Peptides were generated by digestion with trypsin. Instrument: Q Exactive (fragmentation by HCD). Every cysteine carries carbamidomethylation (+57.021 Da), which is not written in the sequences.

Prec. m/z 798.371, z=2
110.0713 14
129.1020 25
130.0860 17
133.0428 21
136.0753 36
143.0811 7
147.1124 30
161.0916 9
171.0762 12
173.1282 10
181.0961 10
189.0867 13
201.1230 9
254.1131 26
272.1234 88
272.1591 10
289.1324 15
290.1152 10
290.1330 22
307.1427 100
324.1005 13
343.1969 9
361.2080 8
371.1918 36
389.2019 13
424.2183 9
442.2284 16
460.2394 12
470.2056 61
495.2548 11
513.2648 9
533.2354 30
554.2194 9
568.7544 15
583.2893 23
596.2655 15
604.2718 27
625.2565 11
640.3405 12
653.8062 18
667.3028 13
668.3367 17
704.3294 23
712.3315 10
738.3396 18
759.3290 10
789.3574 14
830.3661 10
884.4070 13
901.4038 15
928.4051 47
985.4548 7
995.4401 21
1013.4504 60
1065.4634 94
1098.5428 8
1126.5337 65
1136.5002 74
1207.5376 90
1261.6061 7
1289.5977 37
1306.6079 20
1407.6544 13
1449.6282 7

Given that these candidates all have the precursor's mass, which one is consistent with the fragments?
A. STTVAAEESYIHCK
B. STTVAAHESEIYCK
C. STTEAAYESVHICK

Final answer: B, STTVAAHESEIYCK. b and y ions matched in the spectrum: 19 for A, 26 for B and 10 for C.

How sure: near certain, 99%
Ions assigned: y1 = 147.1124 | y2 = 307.1427 | y3 = 470.2056 | y4 = 583.2893 | y5 = 712.3315 | y7 = 928.4051 | y8 = 1065.4634 | y8++ = 533.2354 | y9 = 1136.5002 | y9++ = 568.7544 | y10 = 1207.5376 | y10++ = 604.2718 | y11 = 1306.6079 | y11++ = 653.8062 | y12 = 1407.6544 | y12++ = 704.3294 | b2 = 189.0867 | b3 = 290.1330 | b4 = 389.2019 | b5 = 460.2394 | b7 = 668.3367 | b9 = 884.4070 | b10 = 1013.4504 | b11 = 1126.5337 | b12 = 1289.5977 | b13 = 1449.6282 | y1-H2O = 129.1020 | y1-NH3 = 130.0860 | y2-H2O = 289.1324 | y2-NH3 = 290.1152 | b2-H2O = 171.0762 | b3-H2O = 272.1234 | b4-H2O = 371.1918 | b5-H2O = 442.2284 | b6-H2O = 513.2648 | b10-H2O = 995.4401 | a2 = 161.0916 | a4 = 361.2080 | a7 = 640.3405 | a10 = 985.4548 | a11 = 1098.5428 | a12 = 1261.6061 | precursor-H2O++ = 789.3574 | internal AA = 143.0811 | internal TV-CO = 173.1282 | internal TV = 201.1230 | internal TVA = 272.1591 | internal YC = 324.1005 | internal TVAA = 343.1969 | immonium H = 110.0713 | immonium C(cam) = 133.0428 | immonium Y = 136.0753